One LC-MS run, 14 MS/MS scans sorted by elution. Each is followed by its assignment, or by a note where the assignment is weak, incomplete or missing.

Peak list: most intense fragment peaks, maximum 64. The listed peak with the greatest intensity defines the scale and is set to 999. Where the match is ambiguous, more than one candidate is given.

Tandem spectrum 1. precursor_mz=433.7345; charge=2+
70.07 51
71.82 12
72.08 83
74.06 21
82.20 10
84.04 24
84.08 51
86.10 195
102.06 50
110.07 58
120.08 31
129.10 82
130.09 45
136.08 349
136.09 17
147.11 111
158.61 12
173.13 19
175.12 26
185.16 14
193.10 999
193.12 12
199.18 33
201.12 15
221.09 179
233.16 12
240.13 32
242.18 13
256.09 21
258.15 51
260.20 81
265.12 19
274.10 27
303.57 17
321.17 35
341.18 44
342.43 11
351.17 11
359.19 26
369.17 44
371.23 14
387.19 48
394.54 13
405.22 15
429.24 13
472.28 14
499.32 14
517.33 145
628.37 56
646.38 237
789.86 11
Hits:
  GYEGSLIK - 0.85
  something else - 0.15
What each peak is: y1+ at 147.11 | y2+ at 260.20 | y5+ at 517.33 | y6+ at 646.38 | y7++ at 405.22 | b2+ at 221.09 | y1-H2O+ at 129.10 | y1-NH3+ at 130.09 | y2-H2O+ at 242.18 | y5-H2O+ at 499.32 | y6-H2O+ at 628.37 | a2+ at 193.10 | internal SL-CO at 173.13 | internal SL at 201.12 | internal GSL-H2O at 240.13 | internal EGS-H2O at 256.09 | internal GSL at 258.15 | internal EGS at 274.10 | internal GSLI at 371.23 | internal EGSL at 387.19 | immonium E-H2O at 84.04 | immonium K-NH3 at 84.08 | immonium L/I at 86.10 | immonium E at 102.06 | immonium Y at 136.08

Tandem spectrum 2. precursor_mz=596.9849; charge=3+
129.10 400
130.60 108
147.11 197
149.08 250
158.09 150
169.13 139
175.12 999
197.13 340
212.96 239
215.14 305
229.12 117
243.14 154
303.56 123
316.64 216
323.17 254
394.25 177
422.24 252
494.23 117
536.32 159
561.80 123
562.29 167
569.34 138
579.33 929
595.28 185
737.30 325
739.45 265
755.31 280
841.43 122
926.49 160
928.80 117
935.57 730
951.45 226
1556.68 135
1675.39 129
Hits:
  HLEGGC[Propionamide]SVPVAVHTAIK - 0.99
What each peak is: y1+ at 147.11 | y2++ at 130.60 | y5+ at 569.34 | y7+ at 739.45 | y9+ at 935.57 | b5+ at 494.23 | b7+ at 755.31 | b9+ at 951.45 | y1-H2O+ at 129.10 | b7-H2O+ at 737.30

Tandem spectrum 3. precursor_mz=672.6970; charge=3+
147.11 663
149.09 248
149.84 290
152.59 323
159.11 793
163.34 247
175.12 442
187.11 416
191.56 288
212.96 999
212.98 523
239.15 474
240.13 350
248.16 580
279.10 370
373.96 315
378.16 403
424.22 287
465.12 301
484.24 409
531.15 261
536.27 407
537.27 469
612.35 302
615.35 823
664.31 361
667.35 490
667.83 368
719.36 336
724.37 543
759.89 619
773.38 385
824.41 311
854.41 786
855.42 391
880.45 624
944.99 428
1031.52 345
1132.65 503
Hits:
  KQLQALSSELAQARDETK - 0.90
What each peak is: y1+ at 147.11 | y2+ at 248.16 | y6+ at 719.36 | y7++ at 424.22 | y12++ at 667.83 | y13++ at 724.37 | y14++ at 759.89 | y16++ at 880.45 | b2-H2O+ at 239.15 | b2-NH3+ at 240.13

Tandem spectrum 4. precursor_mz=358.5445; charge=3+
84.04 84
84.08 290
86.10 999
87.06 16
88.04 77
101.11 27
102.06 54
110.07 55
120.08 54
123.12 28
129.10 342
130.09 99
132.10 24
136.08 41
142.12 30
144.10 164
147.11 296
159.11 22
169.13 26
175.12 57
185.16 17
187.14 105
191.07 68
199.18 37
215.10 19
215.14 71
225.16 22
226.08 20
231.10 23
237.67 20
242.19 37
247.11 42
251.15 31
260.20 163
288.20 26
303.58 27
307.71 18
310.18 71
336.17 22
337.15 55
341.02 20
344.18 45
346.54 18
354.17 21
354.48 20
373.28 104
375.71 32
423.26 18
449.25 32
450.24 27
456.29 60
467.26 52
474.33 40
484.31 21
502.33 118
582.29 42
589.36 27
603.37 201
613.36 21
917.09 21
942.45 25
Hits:
  ENKLDTLIK - 0.95
What each peak is: y1+ at 147.11 | y2+ at 260.20 | y3+ at 373.28 | y3++ at 187.14 | y4+ at 474.33 | y4++ at 237.67 | y5+ at 589.36 | y1-H2O+ at 129.10 | y1-NH3+ at 130.09 | y2-H2O+ at 242.19 | b2-H2O+ at 226.08 | b3-H2O+ at 354.17 | b4-H2O+ at 467.26 | b5-H2O+ at 582.29 | a1+ at 102.06 | internal TL at 215.14 | immonium E-H2O at 84.04 | immonium K-NH3 at 84.08 | immonium L/I at 86.10 | immonium N at 87.06 | immonium D at 88.04 | immonium K at 101.11

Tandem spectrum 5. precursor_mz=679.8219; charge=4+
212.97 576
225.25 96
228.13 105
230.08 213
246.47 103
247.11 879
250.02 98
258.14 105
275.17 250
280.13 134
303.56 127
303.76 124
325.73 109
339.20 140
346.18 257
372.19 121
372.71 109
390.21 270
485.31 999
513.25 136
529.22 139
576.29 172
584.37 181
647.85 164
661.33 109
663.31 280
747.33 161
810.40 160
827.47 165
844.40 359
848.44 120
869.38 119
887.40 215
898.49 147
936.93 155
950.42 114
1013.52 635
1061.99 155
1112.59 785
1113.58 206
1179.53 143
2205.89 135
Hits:
  NNRQPYAVSELAGHQTSAESWGTGR - 0.90
What each peak is: y4+ at 390.21 | y5+ at 576.29 | y6+ at 663.31 | y9+ at 950.42 | y11+ at 1179.53 | y17++ at 887.40 | y18++ at 936.93 | b4+ at 513.25 | b7+ at 844.40 | y4-H2O+ at 372.19 | y5-NH3++ at 280.13 | b20-H2O++ at 1061.99 | internal AVS at 258.14

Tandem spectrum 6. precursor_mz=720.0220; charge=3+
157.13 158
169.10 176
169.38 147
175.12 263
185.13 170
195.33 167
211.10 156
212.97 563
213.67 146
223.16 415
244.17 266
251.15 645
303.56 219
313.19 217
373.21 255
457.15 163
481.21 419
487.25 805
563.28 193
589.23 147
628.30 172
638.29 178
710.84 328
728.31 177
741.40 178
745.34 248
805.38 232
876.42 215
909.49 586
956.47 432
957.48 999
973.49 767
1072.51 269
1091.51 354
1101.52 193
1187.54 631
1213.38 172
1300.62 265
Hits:
  SNC[Propionamide]NVGVVNVGAPAAGM[Oxidation]NAAVR - 0.90
What each peak is: y1+ at 175.12 | y8+ at 805.38 | y9+ at 876.42 | y10+ at 973.49 | y10++ at 487.25 | b5+ at 589.23 | b7+ at 745.34 | y8-CH4SO+ at 741.40 | y10-CH4SO+ at 909.49 | y10-NH3+ at 956.47 | b7-NH3+ at 728.31 | internal VVN at 313.19

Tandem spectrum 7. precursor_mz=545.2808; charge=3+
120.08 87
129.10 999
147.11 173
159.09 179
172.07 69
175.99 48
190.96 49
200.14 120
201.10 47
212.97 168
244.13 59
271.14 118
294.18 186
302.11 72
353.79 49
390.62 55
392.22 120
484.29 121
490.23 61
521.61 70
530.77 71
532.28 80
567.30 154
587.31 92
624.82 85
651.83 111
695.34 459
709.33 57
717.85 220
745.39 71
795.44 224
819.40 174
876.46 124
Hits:
  AKWDAWNELKGTSK - 0.90
What each peak is: y1+ at 147.11 | y4+ at 392.22 | y8+ at 876.46 | y10++ at 567.30 | y11++ at 624.82 | y12++ at 717.85 | y13+++ at 521.61 | b2+ at 200.14 | y1-H2O+ at 129.10 | y12-NH3++ at 709.33 | immonium W at 159.09

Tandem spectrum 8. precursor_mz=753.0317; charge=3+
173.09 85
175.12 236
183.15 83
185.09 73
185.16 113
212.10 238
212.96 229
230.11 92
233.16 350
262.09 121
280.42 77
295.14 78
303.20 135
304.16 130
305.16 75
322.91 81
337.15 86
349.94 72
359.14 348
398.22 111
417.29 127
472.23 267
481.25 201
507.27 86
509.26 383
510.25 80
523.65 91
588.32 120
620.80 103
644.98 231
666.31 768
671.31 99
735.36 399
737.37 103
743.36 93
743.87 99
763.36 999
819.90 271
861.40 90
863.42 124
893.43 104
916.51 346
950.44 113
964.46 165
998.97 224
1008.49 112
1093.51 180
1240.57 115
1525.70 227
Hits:
  LFPNM[Oxidation]LPSTFETQSSKEER - 0.99
What each peak is: y1+ at 175.12 | y2+ at 304.16 | y6+ at 735.36 | y7+ at 863.42 | y8+ at 964.46 | y9+ at 1093.51 | y10+ at 1240.57 | y10++ at 620.80 | y11++ at 671.31 | y13+ at 1525.70 | y13++ at 763.36 | y14++ at 819.90 | y15++ at 893.43 | y16++ at 950.44 | y17++ at 998.97 | y17+++ at 666.31 | a2+ at 233.16 | internal PS at 185.09 | internal PN at 212.10 | internal TQ at 230.11 | internal NM[Oxidation] at 262.09 | internal PNM[Oxidation] at 359.14 | internal PNM[Oxidation]L at 472.23

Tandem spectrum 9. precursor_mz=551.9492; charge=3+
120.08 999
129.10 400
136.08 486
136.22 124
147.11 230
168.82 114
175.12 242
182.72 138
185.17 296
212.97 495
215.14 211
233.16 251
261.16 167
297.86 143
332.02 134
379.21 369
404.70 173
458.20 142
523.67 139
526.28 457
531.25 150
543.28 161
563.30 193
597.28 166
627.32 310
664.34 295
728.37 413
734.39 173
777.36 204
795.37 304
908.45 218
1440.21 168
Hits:
  EGSGQRPTLTTFFGR - 0.90
What each peak is: y1+ at 175.12 | y3+ at 379.21 | y4+ at 526.28 | y5+ at 627.32 | y6+ at 728.37 | y13++ at 734.39 | b6-H2O+ at 597.28 | b8-H2O+ at 795.37 | b9-H2O+ at 908.45 | internal TL at 215.14 | immonium F at 120.08

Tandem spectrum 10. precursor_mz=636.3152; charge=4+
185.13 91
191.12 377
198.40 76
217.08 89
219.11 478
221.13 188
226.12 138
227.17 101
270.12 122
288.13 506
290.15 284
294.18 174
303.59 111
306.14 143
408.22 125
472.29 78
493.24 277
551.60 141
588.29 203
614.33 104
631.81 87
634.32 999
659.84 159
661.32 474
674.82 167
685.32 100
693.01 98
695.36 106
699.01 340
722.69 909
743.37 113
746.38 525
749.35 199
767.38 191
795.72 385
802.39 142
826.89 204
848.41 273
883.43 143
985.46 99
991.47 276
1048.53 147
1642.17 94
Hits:
  GTFAALSELHC[Propionamide]DKLHVDPENFK - 0.99
What each peak is: y2+ at 294.18 | y3+ at 408.22 | y5+ at 634.32 | y6+ at 749.35 | y7+ at 848.41 | y8+ at 985.46 | y8++ at 493.24 | y13++ at 826.89 | y13+++ at 551.60 | y14++ at 883.43 | y16++ at 991.47 | y16+++ at 661.32 | y17+++ at 699.01 | y18+++ at 722.69 | y19+++ at 746.38 | b3+ at 306.14 | b3-H2O+ at 288.13 | p-H2O++++ at 631.81 | internal AL at 185.13 | internal FA-CO at 191.12 | internal SE at 217.08 | internal FA at 219.11 | internal FAA at 290.15

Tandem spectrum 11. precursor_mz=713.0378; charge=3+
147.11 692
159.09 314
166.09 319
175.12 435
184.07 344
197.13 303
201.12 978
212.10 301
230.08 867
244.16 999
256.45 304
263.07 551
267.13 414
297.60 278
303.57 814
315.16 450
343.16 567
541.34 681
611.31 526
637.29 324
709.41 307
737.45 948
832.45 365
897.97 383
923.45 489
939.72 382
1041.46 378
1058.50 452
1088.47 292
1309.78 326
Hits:
  NDLMEYAKQHGIPVPVTPK - 0.90
What each peak is: y1+ at 147.11 | y2+ at 244.16 | y5+ at 541.34 | y7+ at 737.45 | y15++ at 832.45 | y16++ at 897.97 | b2+ at 230.08 | b3+ at 343.16 | a3+ at 315.16 | internal VT at 201.12

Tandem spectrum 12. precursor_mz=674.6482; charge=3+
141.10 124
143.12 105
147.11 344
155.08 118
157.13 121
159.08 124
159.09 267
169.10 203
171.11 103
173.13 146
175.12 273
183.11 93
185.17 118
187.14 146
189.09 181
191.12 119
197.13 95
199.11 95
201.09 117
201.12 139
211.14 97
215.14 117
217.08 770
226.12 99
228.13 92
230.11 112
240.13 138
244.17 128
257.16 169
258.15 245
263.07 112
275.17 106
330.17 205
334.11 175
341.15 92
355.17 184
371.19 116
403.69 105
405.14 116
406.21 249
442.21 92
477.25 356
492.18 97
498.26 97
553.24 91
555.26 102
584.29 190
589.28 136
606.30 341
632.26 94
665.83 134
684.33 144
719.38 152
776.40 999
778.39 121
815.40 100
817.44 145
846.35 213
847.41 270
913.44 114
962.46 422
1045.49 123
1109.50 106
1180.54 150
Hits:
  TDLPAWSAAM[Oxidation]DAGLEAMQK - 0.99
What each peak is: y1+ at 147.11 | y2+ at 275.17 | y3+ at 406.21 | y4+ at 477.25 | y5+ at 606.30 | y6+ at 719.38 | y7+ at 776.40 | y9+ at 962.46 | y10+ at 1109.50 | y11+ at 1180.54 | b2+ at 217.08 | b3+ at 330.17 | b5+ at 498.26 | b6+ at 684.33 | b9+ at 913.44 | y2-H2O+ at 257.16 | y2-NH3+ at 258.15 | y10-CH4SO+ at 1045.49 | a2+ at 189.09 | internal PA-CO at 141.10 | internal GL-CO at 143.12 | internal SA at 159.08 | internal PA at 169.10 | internal GL at 171.11 | internal EA at 201.09 | internal LP at 211.14 | internal SAA at 230.11 | internal M[Oxidation]D at 263.07 | internal AM[Oxidation]D at 334.11 | internal PAW at 355.17 | internal AAM[Oxidation]D at 405.14 | internal PAWS at 442.21 | immonium W at 159.09

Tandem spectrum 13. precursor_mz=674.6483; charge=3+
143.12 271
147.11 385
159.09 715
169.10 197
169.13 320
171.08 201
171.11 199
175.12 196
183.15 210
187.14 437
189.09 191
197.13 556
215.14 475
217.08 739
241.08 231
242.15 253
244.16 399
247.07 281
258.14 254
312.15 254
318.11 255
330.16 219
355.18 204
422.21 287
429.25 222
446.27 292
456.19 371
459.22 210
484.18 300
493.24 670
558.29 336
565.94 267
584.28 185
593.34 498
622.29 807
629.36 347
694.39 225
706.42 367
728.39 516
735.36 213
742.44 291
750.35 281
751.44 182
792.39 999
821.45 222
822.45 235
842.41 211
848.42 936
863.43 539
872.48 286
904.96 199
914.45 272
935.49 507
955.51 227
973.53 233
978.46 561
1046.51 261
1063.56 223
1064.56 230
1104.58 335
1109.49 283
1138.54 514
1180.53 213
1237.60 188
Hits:
  TDLPAWSAAMDAGLEAM[Oxidation]QK - 0.99
What each peak is: y1+ at 147.11 | y3+ at 422.21 | y4+ at 493.24 | y5+ at 622.29 | y6+ at 735.36 | y7+ at 792.39 | y8+ at 863.43 | y9+ at 978.46 | y10+ at 1109.49 | y11+ at 1180.53 | b2+ at 217.08 | b3+ at 330.16 | b8+ at 842.41 | y2-NH3+ at 258.14 | y4-CH4SO+ at 429.25 | y5-CH4SO+ at 558.29 | y7-CH4SO+ at 728.39 | b3-H2O+ at 312.15 | a2+ at 189.09 | internal AGL at 242.15 | internal AMD at 318.11 | internal PAW at 355.18 | internal PAWSAA at 584.28 | immonium W at 159.09
Likely interfering peptide: LGLQNDLFSLAR [z=2] - b2+ at 171.11 | y1+ at 175.12 | y4+ at 446.27 | y5+ at 593.34 | y6+ at 706.42 | y7+ at 821.45 | y8+ at 935.49

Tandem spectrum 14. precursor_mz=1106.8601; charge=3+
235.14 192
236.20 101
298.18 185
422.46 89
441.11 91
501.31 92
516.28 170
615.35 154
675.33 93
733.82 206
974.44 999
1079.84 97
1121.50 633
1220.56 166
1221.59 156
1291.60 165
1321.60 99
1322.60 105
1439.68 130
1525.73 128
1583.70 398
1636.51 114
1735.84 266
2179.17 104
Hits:
  YVGGSNDKGLGM[Oxidation]GMTVPISFAVFPSDDGDLQK - 0.45
  YVGGSNDKGLGMGM[Oxidation]TVPISFAVFPSDDGDLQK - 0.45
Localization is not certain.
What each peak is (first sequence): y6+ at 675.33 | y9+ at 974.44 | y10+ at 1121.50 | y11+ at 1220.56 | y12+ at 1291.60 | y14+ at 1525.73 | y16+ at 1735.84 | b16+ at 1583.70 | b24++ at 1221.59 | b26++ at 1322.60 | b15-H2O++ at 733.82 | a2+ at 235.14 | internal PISFA at 516.28 | internal PISFAV at 615.35

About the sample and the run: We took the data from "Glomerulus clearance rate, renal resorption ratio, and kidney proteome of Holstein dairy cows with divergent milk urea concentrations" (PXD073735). Taxon: Bos taurus. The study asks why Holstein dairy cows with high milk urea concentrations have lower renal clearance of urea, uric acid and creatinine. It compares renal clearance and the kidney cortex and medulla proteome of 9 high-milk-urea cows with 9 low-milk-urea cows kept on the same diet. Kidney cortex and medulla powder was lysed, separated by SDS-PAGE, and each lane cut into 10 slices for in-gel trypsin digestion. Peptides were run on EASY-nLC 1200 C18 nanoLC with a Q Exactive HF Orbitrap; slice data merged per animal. Conditions of this sample: strain: German Holstein; material: kidney cortex and medulla; medium: total mixed ration, 15% crude protein. Proteins were cut into peptides with trypsin. MS instrument: Q Exactive HF.